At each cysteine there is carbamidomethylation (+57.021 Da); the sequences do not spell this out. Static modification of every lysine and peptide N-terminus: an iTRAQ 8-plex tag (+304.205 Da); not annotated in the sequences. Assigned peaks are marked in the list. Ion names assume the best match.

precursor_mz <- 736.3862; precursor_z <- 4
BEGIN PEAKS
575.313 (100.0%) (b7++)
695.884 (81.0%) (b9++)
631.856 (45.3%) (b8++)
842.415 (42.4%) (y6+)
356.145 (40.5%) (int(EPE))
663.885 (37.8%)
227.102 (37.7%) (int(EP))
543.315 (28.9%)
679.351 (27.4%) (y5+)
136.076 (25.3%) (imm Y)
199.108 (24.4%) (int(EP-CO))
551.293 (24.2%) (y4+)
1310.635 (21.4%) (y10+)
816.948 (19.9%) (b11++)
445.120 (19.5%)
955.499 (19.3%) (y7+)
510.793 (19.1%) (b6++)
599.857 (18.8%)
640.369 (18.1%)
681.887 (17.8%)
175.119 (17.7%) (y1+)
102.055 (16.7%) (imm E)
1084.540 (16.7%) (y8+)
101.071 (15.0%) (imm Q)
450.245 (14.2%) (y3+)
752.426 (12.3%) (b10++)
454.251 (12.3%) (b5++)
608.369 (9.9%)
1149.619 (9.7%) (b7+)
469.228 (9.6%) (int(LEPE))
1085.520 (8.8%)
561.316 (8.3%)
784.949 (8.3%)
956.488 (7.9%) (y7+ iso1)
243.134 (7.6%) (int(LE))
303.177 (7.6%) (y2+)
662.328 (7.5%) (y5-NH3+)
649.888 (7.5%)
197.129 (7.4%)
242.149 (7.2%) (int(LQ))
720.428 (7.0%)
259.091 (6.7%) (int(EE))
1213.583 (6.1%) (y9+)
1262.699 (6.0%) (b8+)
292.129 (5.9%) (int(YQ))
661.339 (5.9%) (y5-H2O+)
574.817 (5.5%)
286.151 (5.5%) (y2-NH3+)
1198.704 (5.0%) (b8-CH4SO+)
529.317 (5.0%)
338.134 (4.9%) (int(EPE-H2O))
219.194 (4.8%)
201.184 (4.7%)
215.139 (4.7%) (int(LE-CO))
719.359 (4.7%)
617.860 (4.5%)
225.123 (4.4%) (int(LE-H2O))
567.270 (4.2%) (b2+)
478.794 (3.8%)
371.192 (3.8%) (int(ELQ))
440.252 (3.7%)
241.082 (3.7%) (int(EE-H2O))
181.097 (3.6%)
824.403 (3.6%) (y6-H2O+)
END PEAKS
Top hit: M(ox)DRALLELQLEPEELYQTFQR
ID confidence: 99%
Modified residues: oxidation on M1 | Theoretical neutral mass: 2941.5162 Da | Precursor error: -0.2 ppm | Explained intensity: 76% | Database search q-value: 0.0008 | From protein: Elongation factor 2 (Eef2, P05197) | Neutral mass: 2941.516 Da | Order not shown by the fragments: M1-D2, R3-L5

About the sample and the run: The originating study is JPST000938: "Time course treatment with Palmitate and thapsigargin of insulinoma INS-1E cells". Derived from Rattus rattus. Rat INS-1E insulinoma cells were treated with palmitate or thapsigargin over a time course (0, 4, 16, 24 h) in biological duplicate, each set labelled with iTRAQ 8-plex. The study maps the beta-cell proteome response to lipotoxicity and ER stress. Protein digestion was performed with trypsin. Fragment spectra were generated by HCD and measured on LTQ Orbitrap Velos.